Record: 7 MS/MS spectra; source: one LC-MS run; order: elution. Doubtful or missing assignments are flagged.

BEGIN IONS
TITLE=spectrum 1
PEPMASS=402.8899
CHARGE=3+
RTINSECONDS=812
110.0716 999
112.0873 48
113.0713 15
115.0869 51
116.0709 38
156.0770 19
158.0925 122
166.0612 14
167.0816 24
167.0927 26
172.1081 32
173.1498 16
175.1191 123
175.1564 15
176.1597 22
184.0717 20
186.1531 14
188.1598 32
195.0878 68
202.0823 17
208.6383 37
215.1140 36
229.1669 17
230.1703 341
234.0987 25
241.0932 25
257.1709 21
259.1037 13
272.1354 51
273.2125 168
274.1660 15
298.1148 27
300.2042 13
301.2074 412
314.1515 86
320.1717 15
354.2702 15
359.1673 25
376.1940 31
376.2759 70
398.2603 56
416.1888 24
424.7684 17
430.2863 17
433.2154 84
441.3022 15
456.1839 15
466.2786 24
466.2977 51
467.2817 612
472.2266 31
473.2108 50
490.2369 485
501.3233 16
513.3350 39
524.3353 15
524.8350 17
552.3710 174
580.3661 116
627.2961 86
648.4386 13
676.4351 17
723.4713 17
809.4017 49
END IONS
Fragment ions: 175.1191 -> y1 +R; 376.1940 -> y4 +SGG; 433.2154 -> y5 +G; 490.2369 -> y6 +G; 627.2961 -> y7 +H; 314.1515 -> y7^2+; 809.4017 -> y9 +S[Dehydrated]I; 301.2074 -> b1 +[TMT6plex]-A; 398.2603 -> b2 +P; 467.2817 -> b3 +S[Dehydrated]; 580.3661 -> b4 +I; 158.0925 -> y1-NH3; 215.1140 -> y2-NH3; 272.1354 -> y3-NH3; 359.1673 -> y4-NH3; 416.1888 -> y5-NH3; 472.2266 -> y6-H2O; 473.2108 -> y6-NH3; 273.2125 -> a1; 552.3710 -> a4; 167.0816 -> internal PS[Dehydrated]; 167.0927 -> internal HG-CO; 184.0717 -> internal GGS-H2O; 195.0878 -> internal HG; 202.0823 -> internal GGS; 259.1037 -> internal GGSG; 320.1717 -> internal S[Dehydrated]IH; 110.0716 -> H immonium; 112.0873 -> R-NH3 immonium; 230.1703 -> whole tag
Proposed peptide: [TMT6plex]-APS[Dehydrated]IHGGSGGR (prob. 90%)
Calculated monoisotopic mass: 1205.6468 Da | Order taken from the database: S8-G10

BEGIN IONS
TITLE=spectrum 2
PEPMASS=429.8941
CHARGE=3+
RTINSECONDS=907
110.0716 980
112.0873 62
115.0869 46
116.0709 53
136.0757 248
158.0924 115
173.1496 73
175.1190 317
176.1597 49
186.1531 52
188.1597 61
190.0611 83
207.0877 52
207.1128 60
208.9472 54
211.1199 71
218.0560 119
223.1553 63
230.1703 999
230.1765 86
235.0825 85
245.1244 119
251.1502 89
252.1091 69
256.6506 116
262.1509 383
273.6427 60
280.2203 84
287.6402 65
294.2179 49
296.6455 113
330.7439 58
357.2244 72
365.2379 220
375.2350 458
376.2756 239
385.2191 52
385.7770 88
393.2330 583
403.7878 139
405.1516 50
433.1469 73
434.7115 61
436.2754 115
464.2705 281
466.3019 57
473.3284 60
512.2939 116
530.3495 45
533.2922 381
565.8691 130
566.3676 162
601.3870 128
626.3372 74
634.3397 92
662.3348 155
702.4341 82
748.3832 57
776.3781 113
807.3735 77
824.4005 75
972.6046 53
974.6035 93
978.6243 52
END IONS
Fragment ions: 175.1190 -> y1 +R; 262.1509 -> y2 +S; 375.2350 -> y3 +L; 512.2939 -> y4 +H; 256.6506 -> y4^2+; 626.3372 -> y5 +N; 824.4005 -> y7 +S[Dehydrated]E; 393.2330 -> b1 +[TMT6plex]-Y; 464.2705 -> b2 +A; 533.2922 -> b3 +S[Dehydrated]; 662.3348 -> b4 +E; 776.3781 -> b5 +N; 158.0924 -> y1-NH3; 245.1244 -> y2-NH3; 357.2244 -> y3-H2O; 807.3735 -> y7-NH3; 365.2379 -> a1; 436.2754 -> a2; 634.3397 -> a4; 748.3832 -> a5; 223.1553 -> internal HL-CO; 251.1502 -> internal HL; 252.1091 -> internal NH; 110.0716 -> H immonium; 112.0873 -> R-NH3 immonium; 136.0757 -> Y immonium; 230.1703 -> whole tag
Proposed peptide: [TMT6plex]-YAS[Dehydrated]ENHLSR (prob. 90%)
Calculated monoisotopic mass: 1286.6570 Da | Order taken from the database: none

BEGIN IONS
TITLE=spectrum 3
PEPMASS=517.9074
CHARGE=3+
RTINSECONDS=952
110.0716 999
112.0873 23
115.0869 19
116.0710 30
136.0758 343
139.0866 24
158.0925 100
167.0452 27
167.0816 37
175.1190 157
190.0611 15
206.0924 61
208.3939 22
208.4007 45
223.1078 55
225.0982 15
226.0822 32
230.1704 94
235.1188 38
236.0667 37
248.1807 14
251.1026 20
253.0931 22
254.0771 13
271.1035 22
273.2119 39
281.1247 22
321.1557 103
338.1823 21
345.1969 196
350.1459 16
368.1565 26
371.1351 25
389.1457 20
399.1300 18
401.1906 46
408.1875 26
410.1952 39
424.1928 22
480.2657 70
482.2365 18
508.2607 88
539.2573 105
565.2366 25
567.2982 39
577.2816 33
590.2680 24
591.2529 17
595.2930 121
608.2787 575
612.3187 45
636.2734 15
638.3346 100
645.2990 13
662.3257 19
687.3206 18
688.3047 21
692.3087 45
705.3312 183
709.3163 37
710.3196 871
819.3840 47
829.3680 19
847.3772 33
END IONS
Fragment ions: 175.1190 -> y1 +R; 338.1823 -> y2 +Y; 482.2365 -> y4 +GS; 539.2573 -> y5 +G; 608.2787 -> y6 +S[Dehydrated]; 705.3312 -> y7 +P; 345.1969 -> b1 +[TMT6plex]-D; 508.2607 -> b2 +Y; 595.2930 -> b3 +S; 710.3196 -> b4 +D; 847.3772 -> b5 +H; 424.1928 -> b5^2+; 158.0925 -> y1-NH3; 321.1557 -> y2-NH3; 408.1875 -> y3-NH3; 590.2680 -> y6-H2O; 591.2529 -> y6-NH3; 687.3206 -> y7-H2O; 688.3047 -> y7-NH3; 577.2816 -> b3-H2O; 692.3087 -> b4-H2O; 829.3680 -> b5-H2O; 480.2657 -> a2; 567.2982 -> a3; 819.3840 -> a5; 139.0866 -> internal PS[Dehydrated]-CO; 167.0816 -> internal PS[Dehydrated]; 223.1078 -> internal YS-CO; 225.0982 -> internal DH-CO; 235.1188 -> internal HP; 251.1026 -> internal YS; 253.0931 -> internal DH; 271.1035 -> internal S[Dehydrated]GGS; 281.1247 -> internal PS[Dehydrated]GG; 350.1459 -> internal DHP; 368.1565 -> internal PS[Dehydrated]GGS; 110.0716 -> H immonium; 112.0873 -> R-NH3 immonium; 136.0758 -> Y immonium; 230.1704 -> whole tag
Proposed peptide: [TMT6plex]-DYSDHPS[Dehydrated]GGSYR (prob. 90%)
Calculated monoisotopic mass: 1550.6953 Da | Order taken from the database: G9-S10

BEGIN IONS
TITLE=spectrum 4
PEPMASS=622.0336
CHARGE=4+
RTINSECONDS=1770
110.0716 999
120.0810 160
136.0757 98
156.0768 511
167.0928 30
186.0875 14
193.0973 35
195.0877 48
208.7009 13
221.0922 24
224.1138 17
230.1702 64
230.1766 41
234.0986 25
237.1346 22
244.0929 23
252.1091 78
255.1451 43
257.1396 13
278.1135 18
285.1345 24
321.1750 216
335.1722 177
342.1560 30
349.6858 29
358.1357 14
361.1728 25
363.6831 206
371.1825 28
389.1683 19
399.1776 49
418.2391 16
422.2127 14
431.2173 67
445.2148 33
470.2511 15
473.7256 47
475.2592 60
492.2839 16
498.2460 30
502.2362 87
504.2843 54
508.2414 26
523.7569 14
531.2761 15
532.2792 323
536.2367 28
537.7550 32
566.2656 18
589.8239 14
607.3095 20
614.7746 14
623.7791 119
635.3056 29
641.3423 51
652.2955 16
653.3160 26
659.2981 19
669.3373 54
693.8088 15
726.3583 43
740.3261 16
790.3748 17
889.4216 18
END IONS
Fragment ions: 156.0768 -> y1 +H; 255.1451 -> y2 +V; 653.3160 -> y6; 790.3748 -> y7 +H; 361.1728 -> y10^3+ +SGF; 475.2592 -> b3 +[TMT6plex]-GMG; 532.2792 -> b4 +G; 669.3373 -> b5 +H; 335.1722 -> b5^2+; 726.3583 -> b6 +G; 363.6831 -> b6^2+; 889.4216 -> b7 +Y; 445.2148 -> b7^2+; 473.7256 -> b8^2+ +G; 502.2362 -> b9^2+ +G; 537.7550 -> b10^2+ +A; 566.2656 -> b11^2+ +G; 623.7791 -> b12^2+ +D; 659.2981 -> b13^2+ +A; 237.1346 -> y2-H2O; 614.7746 -> b12-H2O^2+; 693.8088 -> b14-H2O^2+; 504.2843 -> a4; 641.3423 -> a5; 167.0928 -> internal GH-CO; 186.0875 -> internal GGA; 193.0973 -> internal GY-CO; 195.0877 -> internal GH; 221.0922 -> internal GY; 244.0929 -> internal AGD; 252.1091 -> internal GGH; 257.1396 -> internal FH-CO; 278.1135 -> internal GYG; 285.1345 -> internal FH; 342.1560 -> internal GFH; 389.1683 -> internal HGGH; 399.1776 -> internal GFHG; 110.0716 -> H immonium; 120.0810 -> F immonium; 136.0757 -> Y immonium; 230.1702 -> whole tag
Proposed peptide: [TMT6plex]-GMGGHGYGGAGDASSGFHGGHFVH (prob. 99%)
Calculated monoisotopic mass: 2484.0981 Da | Cleavage: one end was not made by the enzyme | Order taken from the database: G1-G3, S15-F17, G19-F22

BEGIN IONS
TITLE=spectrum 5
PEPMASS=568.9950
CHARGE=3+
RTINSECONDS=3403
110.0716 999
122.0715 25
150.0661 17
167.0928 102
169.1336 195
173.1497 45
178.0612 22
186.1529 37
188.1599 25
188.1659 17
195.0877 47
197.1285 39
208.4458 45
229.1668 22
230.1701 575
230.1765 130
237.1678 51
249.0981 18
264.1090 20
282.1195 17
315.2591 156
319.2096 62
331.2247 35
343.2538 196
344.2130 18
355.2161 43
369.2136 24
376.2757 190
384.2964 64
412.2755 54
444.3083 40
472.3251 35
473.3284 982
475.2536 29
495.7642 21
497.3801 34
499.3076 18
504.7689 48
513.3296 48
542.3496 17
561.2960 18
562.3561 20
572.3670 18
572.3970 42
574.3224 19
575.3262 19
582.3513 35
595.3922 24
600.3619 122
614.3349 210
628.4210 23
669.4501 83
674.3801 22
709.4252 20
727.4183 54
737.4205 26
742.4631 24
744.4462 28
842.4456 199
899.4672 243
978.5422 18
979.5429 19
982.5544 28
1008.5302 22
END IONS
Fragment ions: 376.2757 -> y1 +K[TMT6plex]; 473.3284 -> y2 +P; 237.1678 -> y2^2+; 572.3970 -> y3 +V; 669.4501 -> y4 +P; 343.2538 -> b1 +[TMT6plex]-I; 412.2755 -> b2 +S[Dehydrated]; 499.3076 -> b3 +S; 614.3349 -> b4 +D; 727.4183 -> b5 +L; 842.4456 -> b6 +D; 899.4672 -> b7 +G; 315.2591 -> a1; 167.0928 -> internal GH-CO; 169.1336 -> internal PV-CO; 195.0877 -> internal GH; 197.1285 -> internal PV; 110.0716 -> H immonium; 230.1701 -> whole tag
Proposed peptide: [TMT6plex]-IS[Dehydrated]SDLDGHPVPK[TMT6plex] (prob. 75%) / [TMT6plex]-ISS[Dehydrated]DLDGHPVPK[TMT6plex] (prob. 15%)

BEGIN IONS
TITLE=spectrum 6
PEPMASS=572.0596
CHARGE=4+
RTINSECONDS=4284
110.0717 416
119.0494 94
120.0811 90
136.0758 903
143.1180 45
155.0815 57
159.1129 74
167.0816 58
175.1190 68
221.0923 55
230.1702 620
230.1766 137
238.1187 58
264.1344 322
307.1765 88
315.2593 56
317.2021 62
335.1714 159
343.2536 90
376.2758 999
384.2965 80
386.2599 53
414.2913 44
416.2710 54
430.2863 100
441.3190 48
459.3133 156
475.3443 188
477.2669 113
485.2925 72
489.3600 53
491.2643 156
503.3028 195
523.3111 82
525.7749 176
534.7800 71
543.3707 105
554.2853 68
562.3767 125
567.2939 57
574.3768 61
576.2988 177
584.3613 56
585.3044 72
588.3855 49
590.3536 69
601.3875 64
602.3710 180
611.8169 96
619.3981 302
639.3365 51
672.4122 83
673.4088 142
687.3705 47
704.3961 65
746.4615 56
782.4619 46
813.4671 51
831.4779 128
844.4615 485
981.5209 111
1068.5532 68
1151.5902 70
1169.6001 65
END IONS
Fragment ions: nothing assigned
Proposed peptide: no peptide assigned

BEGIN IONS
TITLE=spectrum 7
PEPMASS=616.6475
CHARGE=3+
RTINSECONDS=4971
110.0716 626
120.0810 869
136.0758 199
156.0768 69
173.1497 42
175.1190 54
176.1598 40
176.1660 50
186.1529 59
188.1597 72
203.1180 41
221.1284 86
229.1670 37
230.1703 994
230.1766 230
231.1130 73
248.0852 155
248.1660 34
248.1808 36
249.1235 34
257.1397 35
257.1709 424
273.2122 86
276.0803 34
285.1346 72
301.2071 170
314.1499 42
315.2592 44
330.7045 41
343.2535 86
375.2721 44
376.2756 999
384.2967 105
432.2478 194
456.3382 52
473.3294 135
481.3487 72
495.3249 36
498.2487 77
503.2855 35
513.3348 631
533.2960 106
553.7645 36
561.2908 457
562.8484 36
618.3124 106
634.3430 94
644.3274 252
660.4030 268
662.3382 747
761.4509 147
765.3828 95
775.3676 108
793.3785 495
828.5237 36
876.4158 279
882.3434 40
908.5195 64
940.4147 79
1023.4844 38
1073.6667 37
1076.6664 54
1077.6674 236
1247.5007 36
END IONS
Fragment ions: 376.2756 -> y1 +K[TMT6plex]; 513.3348 -> y2 +H; 257.1709 -> y2^2+; 660.4030 -> y3 +F; 330.7045 -> y3^2+; 761.4509 -> y4 +T; 908.5195 -> y5 +F; 644.3274 -> y8^2+ +TMM[Oxidation]; 301.2071 -> b1 +[TMT6plex]-A; 432.2478 -> b2 +M; 561.2908 -> b3 +E; 662.3382 -> b4 +T; 793.3785 -> b5 +M; 940.4147 -> b6 +M[Oxidation]; 495.3249 -> y2-H2O; 775.3676 -> b5-H2O; 876.4158 -> b6-CH4SO; 1023.4844 -> b7-CH4SO; 273.2122 -> a1; 533.2960 -> a3; 634.3430 -> a4; 765.3828 -> a5; 221.1284 -> internal FT-CO; 231.1130 -> internal FT-H2O; 249.1235 -> internal FT; 257.1397 -> internal FH-CO; 285.1346 -> internal FH; 110.0716 -> H immonium; 120.0810 -> F immonium; 230.1703 -> whole tag
Proposed peptide: [TMT6plex]-AMETMM[Oxidation]FTFHK[TMT6plex] (prob. 99%)
Calculated monoisotopic mass: 1846.9186 Da | Cleavage: one end was not made by the enzyme | Order taken from the database: none

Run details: The biological material was derived from Homo sapiens. The proteins underwent trypsin digestion. Data were collected with HCD fragmentation on Q Exactive HF.